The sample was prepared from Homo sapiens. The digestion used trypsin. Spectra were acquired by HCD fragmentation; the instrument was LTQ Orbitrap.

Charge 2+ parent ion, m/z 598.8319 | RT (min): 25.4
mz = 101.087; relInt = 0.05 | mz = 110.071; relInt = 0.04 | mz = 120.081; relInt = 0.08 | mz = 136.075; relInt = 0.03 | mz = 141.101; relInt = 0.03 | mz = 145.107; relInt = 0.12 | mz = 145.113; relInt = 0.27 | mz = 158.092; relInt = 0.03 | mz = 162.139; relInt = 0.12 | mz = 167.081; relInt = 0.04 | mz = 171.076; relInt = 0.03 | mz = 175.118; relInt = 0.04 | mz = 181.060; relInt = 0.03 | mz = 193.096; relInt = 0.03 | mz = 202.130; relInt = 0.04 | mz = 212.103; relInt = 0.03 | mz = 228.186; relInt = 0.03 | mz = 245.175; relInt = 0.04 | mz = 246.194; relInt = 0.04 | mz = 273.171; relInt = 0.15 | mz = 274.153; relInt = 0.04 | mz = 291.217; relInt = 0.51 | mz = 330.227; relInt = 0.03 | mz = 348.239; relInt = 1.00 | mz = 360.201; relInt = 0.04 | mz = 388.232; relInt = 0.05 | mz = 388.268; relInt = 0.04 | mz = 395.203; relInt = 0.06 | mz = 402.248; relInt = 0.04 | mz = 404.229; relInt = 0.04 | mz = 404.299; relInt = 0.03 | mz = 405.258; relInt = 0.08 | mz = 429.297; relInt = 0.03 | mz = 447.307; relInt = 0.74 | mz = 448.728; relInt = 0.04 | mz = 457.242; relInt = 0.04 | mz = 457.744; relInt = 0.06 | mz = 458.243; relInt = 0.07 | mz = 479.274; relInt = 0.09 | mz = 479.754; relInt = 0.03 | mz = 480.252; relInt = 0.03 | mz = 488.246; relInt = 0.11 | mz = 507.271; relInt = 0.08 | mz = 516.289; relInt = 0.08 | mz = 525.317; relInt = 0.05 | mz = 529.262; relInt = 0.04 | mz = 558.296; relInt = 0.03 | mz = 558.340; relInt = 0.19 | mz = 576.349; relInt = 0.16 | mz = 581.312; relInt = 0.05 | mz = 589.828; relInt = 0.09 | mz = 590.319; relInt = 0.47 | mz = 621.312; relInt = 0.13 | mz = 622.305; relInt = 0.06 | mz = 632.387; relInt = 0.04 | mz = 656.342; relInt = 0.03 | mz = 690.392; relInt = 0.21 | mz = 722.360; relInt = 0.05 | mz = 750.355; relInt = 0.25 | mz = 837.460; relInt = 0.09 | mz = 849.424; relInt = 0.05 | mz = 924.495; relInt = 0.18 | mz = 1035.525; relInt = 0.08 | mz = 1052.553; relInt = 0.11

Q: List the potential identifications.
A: [iTRAQ4plex]-QSFNEVGK[iTRAQ4plex] (0.99)

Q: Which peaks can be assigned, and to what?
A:
| m/z | ion |
|---|---|
| 348.239 | y2 |
| 447.307 | y3 |
| 291.217 | y1 |
| 590.319 | p-NH3++ |
| 750.355 | b5 |
| 690.392 | y5 |
| 558.340 | y4-H2O |
| 924.495 | y7 |
| 576.349 | y4 |
| 273.171 | b1 |
| 621.312 | b4 |
| 589.828 | p-H2O++ |
| 837.460 | y6 |
| 479.274 | a3 |
| 507.271 | b3 |
| 120.081 | immonium F |
| 722.360 | a5 |
| 849.424 | b6 |
| 245.175 | a1 |
| 360.201 | b2 |
| 330.227 | y2-H2O |
| 429.297 | y3-H2O |